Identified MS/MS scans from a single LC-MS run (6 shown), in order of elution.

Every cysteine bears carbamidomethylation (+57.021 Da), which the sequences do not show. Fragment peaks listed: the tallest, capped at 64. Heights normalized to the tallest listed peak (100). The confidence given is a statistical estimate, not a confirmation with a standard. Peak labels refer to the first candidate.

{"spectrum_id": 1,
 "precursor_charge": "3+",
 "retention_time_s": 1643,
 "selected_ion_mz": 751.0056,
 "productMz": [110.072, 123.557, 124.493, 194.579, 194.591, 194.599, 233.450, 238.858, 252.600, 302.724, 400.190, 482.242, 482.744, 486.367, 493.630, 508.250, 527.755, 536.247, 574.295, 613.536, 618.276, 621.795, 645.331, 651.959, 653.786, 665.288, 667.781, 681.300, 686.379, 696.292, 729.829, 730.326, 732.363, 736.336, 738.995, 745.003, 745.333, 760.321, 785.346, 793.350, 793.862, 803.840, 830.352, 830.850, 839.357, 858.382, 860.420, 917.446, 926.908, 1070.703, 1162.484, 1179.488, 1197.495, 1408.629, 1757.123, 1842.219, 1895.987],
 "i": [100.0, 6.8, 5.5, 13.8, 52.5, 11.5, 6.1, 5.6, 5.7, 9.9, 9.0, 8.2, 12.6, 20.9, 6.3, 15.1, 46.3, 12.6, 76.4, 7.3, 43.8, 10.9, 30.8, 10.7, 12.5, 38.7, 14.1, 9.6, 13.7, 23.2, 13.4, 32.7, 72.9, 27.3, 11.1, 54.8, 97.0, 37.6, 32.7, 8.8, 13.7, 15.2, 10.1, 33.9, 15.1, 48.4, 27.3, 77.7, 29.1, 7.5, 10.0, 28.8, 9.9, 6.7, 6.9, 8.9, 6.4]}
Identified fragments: 110.072 = immonium H, 508.250 = a(5), 527.755 = y(11)^2, 536.247 = b(5), 574.295 = y(6), 621.795 = y(13)^2, 645.331 = y(7), 651.959 = y(19)^3, 665.288 = b(6), 667.781 = b(12)^2, 696.292 = b(13)^2, 729.829 = y(15)^2, 732.363 = y(8), 745.003 = prec-H2O^3, 745.333 = prec-NH3^3, 760.321 = b(14)^2, 785.346 = y(16)-NH3^2, 793.350 = b(7), 793.862 = y(16)^2, 803.840 = b(15)^2, 830.352 = b(16)-H2O^2, 830.850 = b(16)-NH3^2, 839.357 = b(16)^2, 858.382 = y(17)^2, 860.420 = y(9), 917.446 = y(10), 926.908 = y(18)^2, 1179.488 = b(11)-H2O, 1197.495 = b(11)
Suggested sequence: [Gln->pyro-Glu]-QVSTHEQSESTHGQSAPSTGGR 99%

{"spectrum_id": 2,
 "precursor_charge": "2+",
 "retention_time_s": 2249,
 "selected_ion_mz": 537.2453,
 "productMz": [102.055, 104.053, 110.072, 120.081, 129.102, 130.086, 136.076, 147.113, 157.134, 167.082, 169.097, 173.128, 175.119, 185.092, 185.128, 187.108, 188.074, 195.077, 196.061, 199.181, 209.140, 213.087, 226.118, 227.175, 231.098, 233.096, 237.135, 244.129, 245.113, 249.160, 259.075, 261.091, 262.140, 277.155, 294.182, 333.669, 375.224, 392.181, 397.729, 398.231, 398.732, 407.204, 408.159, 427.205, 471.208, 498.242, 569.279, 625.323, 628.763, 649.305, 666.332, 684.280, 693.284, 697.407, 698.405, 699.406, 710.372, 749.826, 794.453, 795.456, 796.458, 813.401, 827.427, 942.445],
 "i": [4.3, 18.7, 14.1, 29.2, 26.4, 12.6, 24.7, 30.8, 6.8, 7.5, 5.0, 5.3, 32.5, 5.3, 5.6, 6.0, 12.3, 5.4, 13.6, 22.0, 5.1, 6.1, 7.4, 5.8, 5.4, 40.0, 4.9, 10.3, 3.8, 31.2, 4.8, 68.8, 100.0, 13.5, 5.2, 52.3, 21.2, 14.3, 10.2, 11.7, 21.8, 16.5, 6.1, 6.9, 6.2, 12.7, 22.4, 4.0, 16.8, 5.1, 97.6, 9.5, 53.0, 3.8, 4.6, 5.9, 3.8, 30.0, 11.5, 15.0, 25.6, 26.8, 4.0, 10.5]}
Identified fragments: 102.055 = immonium E, 104.053 = immonium M, 110.072 = immonium H, 120.081 = immonium F, 169.097 = int(PA), 175.119 = y(1), 233.096 = a(2), 261.091 = b(2), 333.669 = y(6)^2, 407.204 = y(7)^2, 408.159 = b(3), 427.205 = y(3), 498.242 = y(4), 569.279 = y(5), 649.305 = y(6)-NH3, 666.332 = y(6), 813.401 = y(7), 942.445 = y(8)
Suggested sequence: MEFPAAHDR 99%

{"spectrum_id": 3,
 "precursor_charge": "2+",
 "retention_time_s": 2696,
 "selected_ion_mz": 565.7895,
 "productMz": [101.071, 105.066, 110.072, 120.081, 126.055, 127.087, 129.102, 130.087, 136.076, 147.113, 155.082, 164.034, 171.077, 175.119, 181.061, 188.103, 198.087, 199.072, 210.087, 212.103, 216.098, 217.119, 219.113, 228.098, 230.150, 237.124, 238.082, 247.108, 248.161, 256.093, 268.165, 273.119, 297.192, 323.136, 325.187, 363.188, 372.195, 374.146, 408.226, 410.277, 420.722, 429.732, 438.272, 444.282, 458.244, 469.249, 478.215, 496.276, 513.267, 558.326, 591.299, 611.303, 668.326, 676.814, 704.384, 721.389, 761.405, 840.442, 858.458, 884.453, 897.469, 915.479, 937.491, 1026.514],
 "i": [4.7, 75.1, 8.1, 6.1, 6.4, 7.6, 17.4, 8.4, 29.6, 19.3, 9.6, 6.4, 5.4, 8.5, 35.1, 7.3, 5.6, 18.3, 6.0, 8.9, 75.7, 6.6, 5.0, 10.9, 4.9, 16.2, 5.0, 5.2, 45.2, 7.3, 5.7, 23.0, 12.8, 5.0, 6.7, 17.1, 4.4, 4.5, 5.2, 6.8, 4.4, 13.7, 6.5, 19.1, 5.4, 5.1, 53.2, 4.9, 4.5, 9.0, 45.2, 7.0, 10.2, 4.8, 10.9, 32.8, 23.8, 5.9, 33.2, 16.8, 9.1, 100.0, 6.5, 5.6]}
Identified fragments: 101.071 = immonium Q, 127.087 = int(GP-CO), 129.102 = y(1)-H2O, 130.087 = y(1)-NH3, 147.113 = y(1), 155.082 = int(GP), 188.103 = a(2), 198.087 = b(2)-H2O, 199.072 = b(2)-NH3, 212.103 = int(GPG), 216.098 = b(2), 230.150 = y(2)-H2O, 248.161 = y(2), 256.093 = b(3)-NH3, 268.165 = int(PGL), 273.119 = b(3), 325.187 = int(GPGL), 363.188 = y(3), 429.732 = y(8)^2, 458.244 = y(9)^2, 478.215 = y(4), 496.276 = int(PGLLN[Deamidated]), 513.267 = y(10)-H2O^2, 591.299 = y(5), 611.303 = int(PGLLN[Deamidated]D), 704.384 = y(6), 761.405 = y(7), 840.442 = y(8)-H2O, 858.458 = y(8), 897.469 = y(9)-H2O, 915.479 = y(9), 1026.514 = y(10)-NH3
Suggested sequence: SQGPGLLN[Deamidated]DTK 99%

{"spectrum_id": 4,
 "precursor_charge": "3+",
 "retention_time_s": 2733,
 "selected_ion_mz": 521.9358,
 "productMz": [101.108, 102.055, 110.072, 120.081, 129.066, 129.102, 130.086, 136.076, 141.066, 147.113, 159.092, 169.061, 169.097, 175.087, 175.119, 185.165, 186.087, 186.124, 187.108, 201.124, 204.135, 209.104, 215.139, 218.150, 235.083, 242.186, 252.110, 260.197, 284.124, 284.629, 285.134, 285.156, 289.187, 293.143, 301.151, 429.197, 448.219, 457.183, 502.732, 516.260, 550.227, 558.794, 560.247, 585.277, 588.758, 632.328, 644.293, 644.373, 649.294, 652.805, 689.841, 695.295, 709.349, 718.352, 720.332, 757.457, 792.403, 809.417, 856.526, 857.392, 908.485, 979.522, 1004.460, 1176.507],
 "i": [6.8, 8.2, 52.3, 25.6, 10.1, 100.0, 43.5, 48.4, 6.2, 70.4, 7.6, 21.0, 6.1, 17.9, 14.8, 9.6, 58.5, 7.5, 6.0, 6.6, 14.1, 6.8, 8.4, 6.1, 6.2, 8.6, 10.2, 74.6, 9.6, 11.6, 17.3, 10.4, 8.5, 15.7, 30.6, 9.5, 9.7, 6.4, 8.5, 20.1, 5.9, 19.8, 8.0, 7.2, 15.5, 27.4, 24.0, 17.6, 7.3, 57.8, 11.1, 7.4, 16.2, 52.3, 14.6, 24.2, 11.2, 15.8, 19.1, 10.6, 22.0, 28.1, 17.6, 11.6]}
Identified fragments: 101.108 = a(1), 110.072 = immonium H, 120.081 = immonium F, 129.102 = y(1)-H2O, 130.086 = y(1)-NH3, 136.076 = immonium Y, 147.113 = y(1), 169.097 = b(2)-NH3, 186.124 = b(2), 209.104 = int(HA), 242.186 = y(2)-H2O, 260.197 = y(2), 284.124 = b(3)-NH3, 284.629 = b(5)-NH3^2, 285.134 = int(FH), 293.143 = b(5)^2, 301.151 = b(3), 448.219 = b(4), 457.183 = int(GN[Deamidated]FH), 516.260 = prec-NH3^3, 550.227 = int(YRDD), 558.794 = y(9)^2, 585.277 = b(5), 632.328 = y(10)^2, 644.293 = b(11)-NH3^2, 652.805 = b(11)^2, 689.841 = y(11)^2, 709.349 = b(12)^2, 718.352 = y(12)^2, 809.417 = y(6), 908.485 = y(7), 979.522 = y(8)
Suggested sequence: KGN[Deamidated]FHAVYRDDLK 99%

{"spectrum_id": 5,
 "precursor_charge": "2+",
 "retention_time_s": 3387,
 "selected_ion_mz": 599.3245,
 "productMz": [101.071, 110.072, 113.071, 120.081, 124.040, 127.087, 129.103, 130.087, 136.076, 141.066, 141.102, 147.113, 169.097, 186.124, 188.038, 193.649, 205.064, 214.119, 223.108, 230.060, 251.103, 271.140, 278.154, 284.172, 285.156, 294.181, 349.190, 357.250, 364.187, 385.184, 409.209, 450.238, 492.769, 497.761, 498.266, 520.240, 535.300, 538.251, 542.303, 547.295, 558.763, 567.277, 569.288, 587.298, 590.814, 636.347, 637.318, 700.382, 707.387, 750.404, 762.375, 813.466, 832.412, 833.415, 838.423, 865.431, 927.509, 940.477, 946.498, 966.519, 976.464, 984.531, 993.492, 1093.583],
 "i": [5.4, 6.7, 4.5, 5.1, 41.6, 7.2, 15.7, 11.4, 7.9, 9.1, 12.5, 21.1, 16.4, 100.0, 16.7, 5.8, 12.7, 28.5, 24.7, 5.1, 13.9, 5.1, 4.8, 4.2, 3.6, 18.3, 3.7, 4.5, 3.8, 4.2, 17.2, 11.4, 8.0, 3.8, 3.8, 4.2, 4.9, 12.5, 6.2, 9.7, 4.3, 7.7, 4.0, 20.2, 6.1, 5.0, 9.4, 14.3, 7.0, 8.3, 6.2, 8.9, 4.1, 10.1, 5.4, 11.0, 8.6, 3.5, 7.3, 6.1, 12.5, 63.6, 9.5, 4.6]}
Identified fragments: 110.072 = immonium H, 129.103 = y(1)-H2O, 130.087 = y(1)-NH3, 147.113 = y(1), 186.124 = a(2), 214.119 = b(2), 271.140 = b(3), 278.154 = y(2), 285.156 = int(GNL), 349.190 = y(3), 385.184 = b(4), 450.238 = y(4), 492.769 = y(9)^2, 498.266 = b(5), 542.303 = y(10)^2, 569.288 = y(5)-H2O, 587.298 = y(5), 590.814 = prec-NH3^2, 700.382 = y(6), 813.466 = y(7), 927.509 = y(8), 966.519 = y(9)-H2O, 984.531 = y(9)
Suggested sequence: NVGNLLHTAMK 99%

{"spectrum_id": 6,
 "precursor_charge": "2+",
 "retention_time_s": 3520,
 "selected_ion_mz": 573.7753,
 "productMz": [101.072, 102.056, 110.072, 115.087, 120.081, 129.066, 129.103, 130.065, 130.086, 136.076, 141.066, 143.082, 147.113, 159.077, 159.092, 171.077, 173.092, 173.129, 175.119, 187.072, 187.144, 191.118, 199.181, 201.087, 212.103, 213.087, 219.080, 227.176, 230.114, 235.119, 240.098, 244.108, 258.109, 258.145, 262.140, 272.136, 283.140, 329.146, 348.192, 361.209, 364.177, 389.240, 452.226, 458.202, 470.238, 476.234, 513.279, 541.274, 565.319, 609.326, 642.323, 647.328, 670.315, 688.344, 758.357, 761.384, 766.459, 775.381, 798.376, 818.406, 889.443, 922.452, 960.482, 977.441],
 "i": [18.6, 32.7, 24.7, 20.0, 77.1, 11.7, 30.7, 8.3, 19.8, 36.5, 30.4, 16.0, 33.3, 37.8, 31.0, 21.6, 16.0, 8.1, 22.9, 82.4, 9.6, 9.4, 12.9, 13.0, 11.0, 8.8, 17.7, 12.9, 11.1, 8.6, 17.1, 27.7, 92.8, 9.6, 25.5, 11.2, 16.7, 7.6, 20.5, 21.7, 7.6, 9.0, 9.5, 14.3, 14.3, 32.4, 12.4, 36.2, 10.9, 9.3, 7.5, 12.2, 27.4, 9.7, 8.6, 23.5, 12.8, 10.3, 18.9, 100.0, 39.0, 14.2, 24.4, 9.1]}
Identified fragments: 101.072 = int(AG-CO), 115.087 = int(AA-CO), 129.066 = int(AG), 129.103 = y(1)-H2O, 130.086 = y(1)-NH3, 143.082 = int(AA), 147.113 = y(1), 159.077 = a(2), 159.092 = immonium W, 187.072 = b(2), 230.114 = a(3), 240.098 = b(3)-H2O, 244.108 = int(GW), 258.109 = b(3), 262.140 = y(2), 329.146 = b(4), 361.209 = y(3), 458.202 = int(GWVD), 476.234 = y(4), 761.384 = y(6), 818.406 = y(7), 889.443 = y(8), 960.482 = y(9)
Suggested sequence: ADAAGWVDVDK 99%

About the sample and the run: Derived from Homo sapiens. Experimental condition: material: saliva; clinical group: healthy; fraction: 2. Fragmentation: HCD.